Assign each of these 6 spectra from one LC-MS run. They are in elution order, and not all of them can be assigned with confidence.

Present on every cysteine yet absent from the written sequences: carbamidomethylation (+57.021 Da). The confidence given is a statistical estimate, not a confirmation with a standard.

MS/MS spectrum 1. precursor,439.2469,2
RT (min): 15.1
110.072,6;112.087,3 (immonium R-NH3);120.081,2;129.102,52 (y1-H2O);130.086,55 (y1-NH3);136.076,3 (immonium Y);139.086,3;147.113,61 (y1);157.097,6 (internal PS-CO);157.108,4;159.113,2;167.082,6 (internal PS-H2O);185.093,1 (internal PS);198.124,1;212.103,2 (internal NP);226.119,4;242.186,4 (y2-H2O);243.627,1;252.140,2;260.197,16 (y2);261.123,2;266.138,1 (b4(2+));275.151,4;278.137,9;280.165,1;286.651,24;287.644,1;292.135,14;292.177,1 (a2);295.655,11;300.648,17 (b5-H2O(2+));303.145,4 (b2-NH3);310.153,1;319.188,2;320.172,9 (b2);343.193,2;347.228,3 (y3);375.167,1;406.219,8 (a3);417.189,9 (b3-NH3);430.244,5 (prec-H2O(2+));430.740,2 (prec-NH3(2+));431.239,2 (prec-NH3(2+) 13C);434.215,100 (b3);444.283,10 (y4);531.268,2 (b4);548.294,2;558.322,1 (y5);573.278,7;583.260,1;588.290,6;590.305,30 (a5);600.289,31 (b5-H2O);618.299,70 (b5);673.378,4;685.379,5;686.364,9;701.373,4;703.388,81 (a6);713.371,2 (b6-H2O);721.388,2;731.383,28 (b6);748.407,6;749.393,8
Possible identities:
- YRNPSLK	strong, 95%
- RYNPSLK	very weak, 5%
Modified residues: none
Molecular formula: C39H64N12O11
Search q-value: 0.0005
Neutral mass: 876.479 Da

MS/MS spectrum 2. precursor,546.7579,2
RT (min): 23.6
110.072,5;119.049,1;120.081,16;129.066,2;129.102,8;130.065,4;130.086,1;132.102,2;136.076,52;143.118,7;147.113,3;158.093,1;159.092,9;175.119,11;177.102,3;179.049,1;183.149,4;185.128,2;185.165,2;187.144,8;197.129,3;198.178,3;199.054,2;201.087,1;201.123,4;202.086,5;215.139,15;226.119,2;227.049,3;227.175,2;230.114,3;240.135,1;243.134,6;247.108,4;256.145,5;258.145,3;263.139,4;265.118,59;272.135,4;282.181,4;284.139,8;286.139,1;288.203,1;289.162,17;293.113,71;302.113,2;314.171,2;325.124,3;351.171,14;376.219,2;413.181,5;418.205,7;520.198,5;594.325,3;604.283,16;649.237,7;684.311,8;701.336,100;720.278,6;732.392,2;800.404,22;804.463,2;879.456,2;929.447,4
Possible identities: no reliable match
Neutral mass: 1091.501 Da

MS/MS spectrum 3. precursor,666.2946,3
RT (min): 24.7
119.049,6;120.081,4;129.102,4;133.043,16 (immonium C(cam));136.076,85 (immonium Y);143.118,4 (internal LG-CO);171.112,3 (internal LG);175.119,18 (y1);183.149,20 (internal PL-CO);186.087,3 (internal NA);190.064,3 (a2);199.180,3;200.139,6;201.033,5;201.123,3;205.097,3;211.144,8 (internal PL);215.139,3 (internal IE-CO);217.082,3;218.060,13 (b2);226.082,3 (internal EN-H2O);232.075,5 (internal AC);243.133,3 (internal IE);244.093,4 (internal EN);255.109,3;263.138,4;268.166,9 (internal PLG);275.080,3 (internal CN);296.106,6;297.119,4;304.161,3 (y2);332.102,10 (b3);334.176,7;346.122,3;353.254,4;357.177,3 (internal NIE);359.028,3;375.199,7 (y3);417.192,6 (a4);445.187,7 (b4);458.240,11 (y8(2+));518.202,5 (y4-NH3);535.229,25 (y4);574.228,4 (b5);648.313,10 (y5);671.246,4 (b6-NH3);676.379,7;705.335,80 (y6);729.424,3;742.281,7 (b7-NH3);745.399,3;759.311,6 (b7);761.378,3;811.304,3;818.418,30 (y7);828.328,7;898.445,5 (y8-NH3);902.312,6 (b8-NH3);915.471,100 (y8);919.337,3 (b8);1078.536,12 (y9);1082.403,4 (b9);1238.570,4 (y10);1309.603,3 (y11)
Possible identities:
- GCNIENACYPLGICAER	very strong, 99%
Modified residues: only the fixed ones
Molecular formula: C81H129N25O28S3
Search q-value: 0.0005
Neutral mass: 1995.862 Da

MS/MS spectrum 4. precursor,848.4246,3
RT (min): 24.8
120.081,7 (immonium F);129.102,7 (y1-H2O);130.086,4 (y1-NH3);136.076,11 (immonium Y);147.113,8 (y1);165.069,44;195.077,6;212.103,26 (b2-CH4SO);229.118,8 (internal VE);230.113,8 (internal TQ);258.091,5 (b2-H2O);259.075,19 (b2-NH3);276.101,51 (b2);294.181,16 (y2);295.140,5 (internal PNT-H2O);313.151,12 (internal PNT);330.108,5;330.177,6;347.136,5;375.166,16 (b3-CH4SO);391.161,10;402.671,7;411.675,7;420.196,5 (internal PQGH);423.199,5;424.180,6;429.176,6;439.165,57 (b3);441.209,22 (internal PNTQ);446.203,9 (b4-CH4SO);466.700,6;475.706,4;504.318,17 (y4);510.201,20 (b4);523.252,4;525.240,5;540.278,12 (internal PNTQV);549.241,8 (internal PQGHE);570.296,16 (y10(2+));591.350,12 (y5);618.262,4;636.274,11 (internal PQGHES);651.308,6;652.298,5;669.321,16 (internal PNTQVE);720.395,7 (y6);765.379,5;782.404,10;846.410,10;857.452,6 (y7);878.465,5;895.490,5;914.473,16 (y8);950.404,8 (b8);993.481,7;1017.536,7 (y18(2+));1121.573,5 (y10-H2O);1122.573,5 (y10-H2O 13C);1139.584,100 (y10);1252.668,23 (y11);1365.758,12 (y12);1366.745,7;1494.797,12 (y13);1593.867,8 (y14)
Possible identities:
- M(ox)QYAPNTQVEILPQGHESPIFK	very strong, 99%
Modified residues: oxidation on M1
Molecular formula: C114H175N29O35S
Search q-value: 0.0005
Neutral mass: 2542.252 Da

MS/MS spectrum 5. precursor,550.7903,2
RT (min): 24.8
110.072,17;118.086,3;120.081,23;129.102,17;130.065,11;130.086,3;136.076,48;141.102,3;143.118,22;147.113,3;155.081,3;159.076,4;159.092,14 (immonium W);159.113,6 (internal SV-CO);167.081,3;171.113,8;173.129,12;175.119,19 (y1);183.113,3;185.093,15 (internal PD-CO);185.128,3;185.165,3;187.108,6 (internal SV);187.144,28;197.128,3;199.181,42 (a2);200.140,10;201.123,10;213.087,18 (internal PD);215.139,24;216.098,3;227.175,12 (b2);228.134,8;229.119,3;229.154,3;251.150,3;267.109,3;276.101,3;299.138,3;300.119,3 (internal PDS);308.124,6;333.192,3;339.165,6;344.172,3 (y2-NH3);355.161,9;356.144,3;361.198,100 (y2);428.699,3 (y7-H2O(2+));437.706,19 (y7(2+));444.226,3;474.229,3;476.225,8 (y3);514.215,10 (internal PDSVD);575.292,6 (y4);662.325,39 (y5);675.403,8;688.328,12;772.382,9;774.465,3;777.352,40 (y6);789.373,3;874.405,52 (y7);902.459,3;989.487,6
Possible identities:
- ILPDSVDWR	very strong, 99%
Modified residues: none
Molecular formula: C50H77N13O15
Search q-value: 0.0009
Neutral mass: 1099.566 Da

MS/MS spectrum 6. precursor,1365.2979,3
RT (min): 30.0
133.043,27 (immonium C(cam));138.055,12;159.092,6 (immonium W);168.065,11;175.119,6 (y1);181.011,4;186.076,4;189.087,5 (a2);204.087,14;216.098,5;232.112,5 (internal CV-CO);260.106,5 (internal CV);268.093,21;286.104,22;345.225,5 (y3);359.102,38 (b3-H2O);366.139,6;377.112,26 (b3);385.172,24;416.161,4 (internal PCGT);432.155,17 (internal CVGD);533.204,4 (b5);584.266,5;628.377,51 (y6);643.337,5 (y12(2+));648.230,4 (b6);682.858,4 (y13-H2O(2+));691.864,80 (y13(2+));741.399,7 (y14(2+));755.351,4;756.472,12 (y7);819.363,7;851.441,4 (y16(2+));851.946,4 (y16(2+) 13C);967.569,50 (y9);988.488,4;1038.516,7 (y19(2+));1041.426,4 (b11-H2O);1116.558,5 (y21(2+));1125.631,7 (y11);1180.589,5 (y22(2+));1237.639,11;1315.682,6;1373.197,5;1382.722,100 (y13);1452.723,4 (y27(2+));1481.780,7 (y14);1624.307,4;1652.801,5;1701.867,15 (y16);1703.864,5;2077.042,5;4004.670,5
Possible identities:
- DTCVGDSGGPLMCDGVLQGVTSWGYVPCGTPNKPSVAVR	strong, 90%
Modified residues: only the fixed ones
Molecular formula: C173H273N49O58S4
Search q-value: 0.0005
Neutral mass: 4092.872 Da

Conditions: Derived from Homo sapiens. Conditions of this sample: material: sputum. Proteolytic enzyme: trypsin. The mass spectrometer was Q Exactive HF.